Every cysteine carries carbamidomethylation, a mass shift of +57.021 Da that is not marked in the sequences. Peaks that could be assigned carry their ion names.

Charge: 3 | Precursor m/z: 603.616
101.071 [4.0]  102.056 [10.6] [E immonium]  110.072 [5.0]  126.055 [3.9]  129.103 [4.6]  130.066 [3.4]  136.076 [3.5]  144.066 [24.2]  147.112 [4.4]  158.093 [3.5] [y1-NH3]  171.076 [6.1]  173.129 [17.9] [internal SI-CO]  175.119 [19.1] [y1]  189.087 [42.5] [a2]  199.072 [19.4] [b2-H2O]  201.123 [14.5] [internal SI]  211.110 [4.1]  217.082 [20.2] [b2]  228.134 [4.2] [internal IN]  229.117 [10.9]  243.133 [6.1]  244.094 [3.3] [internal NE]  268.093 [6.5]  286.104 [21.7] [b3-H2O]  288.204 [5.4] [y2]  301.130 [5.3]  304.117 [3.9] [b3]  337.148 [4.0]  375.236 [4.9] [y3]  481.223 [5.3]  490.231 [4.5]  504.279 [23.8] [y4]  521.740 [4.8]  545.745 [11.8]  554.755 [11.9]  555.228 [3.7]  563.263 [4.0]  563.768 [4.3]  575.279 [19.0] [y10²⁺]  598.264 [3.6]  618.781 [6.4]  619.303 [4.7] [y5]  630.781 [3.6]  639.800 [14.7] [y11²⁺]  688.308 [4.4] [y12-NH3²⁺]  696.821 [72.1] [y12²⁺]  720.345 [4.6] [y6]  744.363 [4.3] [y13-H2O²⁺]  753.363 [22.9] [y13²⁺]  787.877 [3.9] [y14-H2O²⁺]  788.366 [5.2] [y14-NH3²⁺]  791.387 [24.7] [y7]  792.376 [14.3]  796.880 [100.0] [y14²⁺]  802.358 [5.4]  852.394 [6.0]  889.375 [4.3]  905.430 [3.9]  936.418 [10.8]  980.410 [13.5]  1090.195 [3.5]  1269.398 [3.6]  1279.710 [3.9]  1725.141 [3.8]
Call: DTSINESRN(deam)ATDESLR
Conf.: almost certain
Not ruled out: -
PTMs: deamidation on N9
Theoretical neutral mass: 1807.8184 Da
Matched intensity: 68%
Taxon: Homo sapiens
Stretches of unproven order: D1-T2, S7-N9

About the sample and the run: The sample comes from Homo sapiens. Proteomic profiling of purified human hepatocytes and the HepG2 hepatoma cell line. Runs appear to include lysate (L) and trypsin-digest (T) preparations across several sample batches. Recorded for this sample: method: Q Exactive, LC-MS/MS. The digestion used trypsin. Dissociation method: HCD.